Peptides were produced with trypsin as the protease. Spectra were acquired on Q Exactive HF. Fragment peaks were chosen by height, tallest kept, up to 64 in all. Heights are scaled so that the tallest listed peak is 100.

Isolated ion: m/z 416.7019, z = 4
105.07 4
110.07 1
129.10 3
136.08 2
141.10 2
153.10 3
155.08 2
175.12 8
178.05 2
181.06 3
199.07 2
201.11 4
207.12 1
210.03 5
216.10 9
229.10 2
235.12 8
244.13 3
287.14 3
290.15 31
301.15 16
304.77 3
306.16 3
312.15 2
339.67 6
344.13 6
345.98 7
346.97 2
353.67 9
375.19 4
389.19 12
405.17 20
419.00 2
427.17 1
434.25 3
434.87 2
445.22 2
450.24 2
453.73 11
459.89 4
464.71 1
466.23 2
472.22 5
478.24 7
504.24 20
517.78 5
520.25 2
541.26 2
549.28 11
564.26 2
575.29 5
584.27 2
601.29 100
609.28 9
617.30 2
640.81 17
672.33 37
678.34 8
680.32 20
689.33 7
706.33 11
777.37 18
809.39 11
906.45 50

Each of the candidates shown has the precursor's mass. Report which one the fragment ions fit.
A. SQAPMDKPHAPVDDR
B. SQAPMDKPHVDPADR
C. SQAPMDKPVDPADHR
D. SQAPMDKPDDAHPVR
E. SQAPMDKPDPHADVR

Answer: A
How many b and y ions does each candidate match? 17 for A, 13 for B, 11 for C, 11 for D and 11 for E.

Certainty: very high
Interpreted peaks: 110.07 = immonium H, 175.12 = y1, 199.07 = b2-NH3, 207.12 = internal PH-CO, 216.10 = b2, 235.12 = internal PH, 244.13 = internal DK, 287.14 = b3, 290.15 = y2, 301.15 = y5²⁺, 306.16 = internal PHA, 312.15 = internal PVD, 344.13 = internal PMD, 405.17 = y3, 434.25 = internal KPHA, 445.22 = y8-NH3²⁺, 453.73 = y8²⁺, 459.89 = y12³⁺, 472.22 = internal PMDK, 478.24 = internal DKPH, 504.24 = y4, 517.78 = y9²⁺, 575.29 = y10²⁺, 584.27 = y5-NH3, 601.29 = y5, 617.30 = internal PHAPVD, 640.81 = y11²⁺, 672.33 = y6, 689.33 = y12²⁺, 706.33 = internal PMDKPH, 809.39 = y7, 906.45 = y8